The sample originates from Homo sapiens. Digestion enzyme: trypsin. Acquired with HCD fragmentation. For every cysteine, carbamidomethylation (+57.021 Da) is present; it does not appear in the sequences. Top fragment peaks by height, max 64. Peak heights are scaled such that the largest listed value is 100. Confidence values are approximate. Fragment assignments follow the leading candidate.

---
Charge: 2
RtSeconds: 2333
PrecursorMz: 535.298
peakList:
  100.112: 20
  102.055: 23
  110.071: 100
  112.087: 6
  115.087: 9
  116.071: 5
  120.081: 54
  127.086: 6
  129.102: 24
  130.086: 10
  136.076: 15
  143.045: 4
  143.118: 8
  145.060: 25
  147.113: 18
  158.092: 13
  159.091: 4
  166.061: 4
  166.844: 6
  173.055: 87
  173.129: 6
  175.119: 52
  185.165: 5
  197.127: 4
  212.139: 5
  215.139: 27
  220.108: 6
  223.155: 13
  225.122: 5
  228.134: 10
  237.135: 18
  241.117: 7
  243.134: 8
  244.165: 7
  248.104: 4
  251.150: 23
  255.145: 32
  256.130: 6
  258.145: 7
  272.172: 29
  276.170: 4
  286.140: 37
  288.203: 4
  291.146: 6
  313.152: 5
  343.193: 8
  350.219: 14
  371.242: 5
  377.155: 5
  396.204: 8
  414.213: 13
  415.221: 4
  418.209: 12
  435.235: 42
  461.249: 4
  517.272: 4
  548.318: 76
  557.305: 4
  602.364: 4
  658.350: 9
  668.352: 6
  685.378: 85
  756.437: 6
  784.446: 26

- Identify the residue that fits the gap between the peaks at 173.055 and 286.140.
  Gap 113.085: leucine or isoleucine (L/I), residue mass 113.084.

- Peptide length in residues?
  Residue count: 8.

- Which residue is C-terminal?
  Residue: arginine (R).

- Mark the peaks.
  y1 +R 175.12, y2 +P 272.17, y3 +Y 435.24, y4 +L 548.32, y5 +H 685.38, y5++ 343.19, y6 +V 784.45, b1 +(carb)-E 173.06, b2 +L 286.14, y1-NH3 158.09, y2-NH3 255.15, y3-NH3 418.21, y5-NH3 668.35, a1 145.06, a2 258.15, internal HL-CO 223.16, internal VH 237.14, internal HL 251.15, internal LVH 350.22, internal HLY 414.21, imm. E 102.06, imm. H 110.07, imm. R-NH3 112.09, imm. Y 136.08

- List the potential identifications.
  (carb)-ELVHLYPR - 99%

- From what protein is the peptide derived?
  Serine--tRNA ligase, mitochondrial (SARS2, Q9NP81), residues 148 to 155.